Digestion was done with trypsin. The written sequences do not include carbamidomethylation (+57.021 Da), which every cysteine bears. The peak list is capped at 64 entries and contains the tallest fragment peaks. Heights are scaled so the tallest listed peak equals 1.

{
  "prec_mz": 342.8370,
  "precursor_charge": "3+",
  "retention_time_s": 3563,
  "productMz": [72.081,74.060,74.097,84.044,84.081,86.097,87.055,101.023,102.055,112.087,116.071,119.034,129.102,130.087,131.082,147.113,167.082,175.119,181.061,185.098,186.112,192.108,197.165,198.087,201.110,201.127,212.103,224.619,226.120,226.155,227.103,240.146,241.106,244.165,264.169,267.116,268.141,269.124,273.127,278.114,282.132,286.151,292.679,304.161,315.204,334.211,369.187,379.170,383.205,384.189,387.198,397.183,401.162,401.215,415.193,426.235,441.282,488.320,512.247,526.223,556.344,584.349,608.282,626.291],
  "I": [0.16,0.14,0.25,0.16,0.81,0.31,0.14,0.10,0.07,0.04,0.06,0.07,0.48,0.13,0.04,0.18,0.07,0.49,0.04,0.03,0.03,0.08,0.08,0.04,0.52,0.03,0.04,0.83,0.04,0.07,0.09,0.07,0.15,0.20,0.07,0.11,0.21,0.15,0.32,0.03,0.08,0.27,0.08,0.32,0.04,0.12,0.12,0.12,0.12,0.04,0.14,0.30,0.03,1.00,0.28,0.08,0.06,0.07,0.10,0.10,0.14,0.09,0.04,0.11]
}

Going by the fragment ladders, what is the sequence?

Precursor (3+) at m/z 342.8370: neutral mass 1025.489 Da.

Beginning at water plus a proton (19.018), read the y ions from the C-terminus:
y1 175.119: +156.101 = R
y2 304.161: +129.042 = E
y3 401.215: +97.054 = P
From the end of the y ladder to the whole peptide (MH+): 625.28 = residues left unassigned

b ladder from the N-terminus, baseline proton = 1.007:
b2 286.151: +285.144 = a gap that could be E + R, or V + W
b3 415.193: +129.042 = E
b4 512.247: +97.054 = P
b5 626.291: +114.044 = N
Mass difference, last b ion to MH+ minus H2O: 382.19 = residues left unassigned

Putting the steps together: [285.144 Da]EPNPER. This is not a full sequence.

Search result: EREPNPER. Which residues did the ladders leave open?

Gap 285.144 -> ER (285.144)
Total: 1025.489 Da calculated, 1025.489 Da from the precursor.

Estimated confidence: almost certain, 99%
Interpreted peaks:
  84.044 E-H2O immonium
  87.055 N immonium
  102.055 a_1
  112.087 R-NH3 immonium
  175.119 y_1
  192.108 y_3-H2O^2+
  201.110 y_3^2+
  268.141 b_2-H2O
  269.124 b_2-NH3
  286.151 b_2
  304.161 y_2
  383.205 y_3-H2O
  384.189 y_3-NH3
  387.198 a_3
  397.183 b_3-H2O
  401.215 y_3
  415.193 b_3
  512.247 b_4
  608.282 b_5-H2O
  626.291 b_5